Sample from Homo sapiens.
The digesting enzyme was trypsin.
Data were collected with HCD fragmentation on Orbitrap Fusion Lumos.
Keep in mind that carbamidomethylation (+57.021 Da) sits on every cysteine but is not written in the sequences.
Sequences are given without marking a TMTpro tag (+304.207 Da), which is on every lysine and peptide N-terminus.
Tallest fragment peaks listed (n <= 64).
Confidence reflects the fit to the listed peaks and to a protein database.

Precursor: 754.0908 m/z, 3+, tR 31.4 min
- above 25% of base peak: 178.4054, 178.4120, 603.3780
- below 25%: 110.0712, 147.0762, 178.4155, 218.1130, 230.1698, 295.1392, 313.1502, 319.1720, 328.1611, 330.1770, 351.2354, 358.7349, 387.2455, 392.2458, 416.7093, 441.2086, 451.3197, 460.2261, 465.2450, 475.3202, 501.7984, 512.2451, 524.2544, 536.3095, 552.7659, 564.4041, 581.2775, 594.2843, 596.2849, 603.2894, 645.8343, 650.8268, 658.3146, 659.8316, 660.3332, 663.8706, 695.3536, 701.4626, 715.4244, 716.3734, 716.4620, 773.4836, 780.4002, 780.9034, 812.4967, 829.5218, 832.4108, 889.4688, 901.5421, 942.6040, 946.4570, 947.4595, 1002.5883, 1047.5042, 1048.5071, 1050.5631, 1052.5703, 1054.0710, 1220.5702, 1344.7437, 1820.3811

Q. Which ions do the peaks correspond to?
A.
ion	m/z
immonium H	110.0712
y3++	351.2354
b4++	416.7093
y1	451.3197
b5++	460.2261
b1	465.2450
b7++	524.2544
b8++	552.7659
y2	564.4041
b9-H2O++	594.2843
b2	596.2849
b9++	603.2894
b10-H2O++	650.8268
b10++	659.8316
b10++ isotope	660.3332
b3	695.3536
y3	701.4626
b11++	716.3734
b12++	780.4002
y4-NH3	812.4967
y4	829.5218
b4	832.4108
y5	942.6040
b7	1047.5042
b7 isotope	1048.5071

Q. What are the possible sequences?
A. {"CMVHSAGGTLIQHLK": "99%"}

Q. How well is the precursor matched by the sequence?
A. The theoretical m/z is 754.0898, which gives an error of +1.3 ppm.